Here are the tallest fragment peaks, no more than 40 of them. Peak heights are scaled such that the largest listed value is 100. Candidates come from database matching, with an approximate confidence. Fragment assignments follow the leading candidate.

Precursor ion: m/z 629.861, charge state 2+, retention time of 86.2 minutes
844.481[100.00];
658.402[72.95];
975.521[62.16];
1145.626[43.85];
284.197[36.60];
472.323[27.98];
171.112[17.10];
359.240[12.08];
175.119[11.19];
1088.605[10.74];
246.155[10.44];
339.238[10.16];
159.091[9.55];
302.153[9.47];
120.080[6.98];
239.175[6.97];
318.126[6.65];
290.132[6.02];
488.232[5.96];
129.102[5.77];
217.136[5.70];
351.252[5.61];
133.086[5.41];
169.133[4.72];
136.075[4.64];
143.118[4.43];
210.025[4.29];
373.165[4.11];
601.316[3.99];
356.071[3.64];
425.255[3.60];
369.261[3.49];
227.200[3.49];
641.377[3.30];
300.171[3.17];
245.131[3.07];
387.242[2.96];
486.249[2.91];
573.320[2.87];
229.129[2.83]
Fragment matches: y1 at 175.119, y2 at 246.155, y3 at 359.240, y4 at 472.323, y5 at 658.402, y6 at 844.481, y7 at 975.521, y8 at 1088.605, y9 at 1145.626, y9++ at 573.320, b2 at 171.112, b3 at 284.197, b5 at 601.316, y2-NH3 at 229.129, y5-NH3 at 641.377, a2 at 143.118, int LM-CO at 217.136, int LM at 245.131, int MW-CO at 290.132, int WL at 300.171, int GLM at 302.153, int MW at 318.126, int WW at 373.165, int WWL at 486.249, int GLMW at 488.232, W immonium at 159.091
Plausible peptides:
* IGLMWWLLAR 99%
Molecular formula: C62H95N15O11S | Bonds covered: 9 of 9 | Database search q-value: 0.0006 | Measured neutral mass: 1257.707 Da | Residues whose order the peaks leave open: none

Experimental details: Sample species: Drosophila melanogaster. Sample conditions: material: ovary; genotype: transgenic Zucchini-TurboID; treatment: bait: Zucchini-TurboID; extract: streptavidin-enriched biotinylated peptides. The proteins were cleaved with trypsin. Instrument and fragmentation method: Orbitrap Eclipse, HCD.